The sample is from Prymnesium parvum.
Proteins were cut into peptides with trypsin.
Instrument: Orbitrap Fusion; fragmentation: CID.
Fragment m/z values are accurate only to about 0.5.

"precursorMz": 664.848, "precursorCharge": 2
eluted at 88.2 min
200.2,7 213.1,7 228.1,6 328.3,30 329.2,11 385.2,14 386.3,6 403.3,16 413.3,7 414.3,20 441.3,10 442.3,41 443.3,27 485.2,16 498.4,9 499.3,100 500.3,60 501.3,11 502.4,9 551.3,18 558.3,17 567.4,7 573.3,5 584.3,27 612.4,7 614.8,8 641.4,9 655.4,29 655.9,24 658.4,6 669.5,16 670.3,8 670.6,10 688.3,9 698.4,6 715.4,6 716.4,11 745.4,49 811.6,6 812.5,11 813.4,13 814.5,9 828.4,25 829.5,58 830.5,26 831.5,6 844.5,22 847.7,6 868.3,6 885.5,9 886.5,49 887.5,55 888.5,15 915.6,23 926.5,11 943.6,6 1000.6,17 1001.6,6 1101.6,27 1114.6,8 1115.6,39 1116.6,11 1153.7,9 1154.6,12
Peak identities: {"200.2": "a2", "228.1": "b2", "385.2": "y3-H2O", "403.3": "y3", "414.3": "b3", "485.2": "b4", "502.4": "y4", "551.3": "y10 2+", "567.4": "b5-NH3", "573.3": "y5", "584.3": "b5", "641.4": "b6", "655.9": "precursor-H2O 2+", "688.3": "y6", "745.4": "y7", "844.5": "y8", "915.6": "y9", "926.5": "b9", "1101.6": "y10", "1154.6": "b11"}
Top hit: NIWAVGDAVEVR
Probability: 99%
Modified residues: none
Intensity explained: 28%
Bond coverage: 9 of 11
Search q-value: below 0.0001
Protein: Rhodanese domain-containing protein (AB1Y20_014924, A0AB34JYW7)
Residues: 290-301
Residues whose order the peaks leave open: N1-I2, E10-V11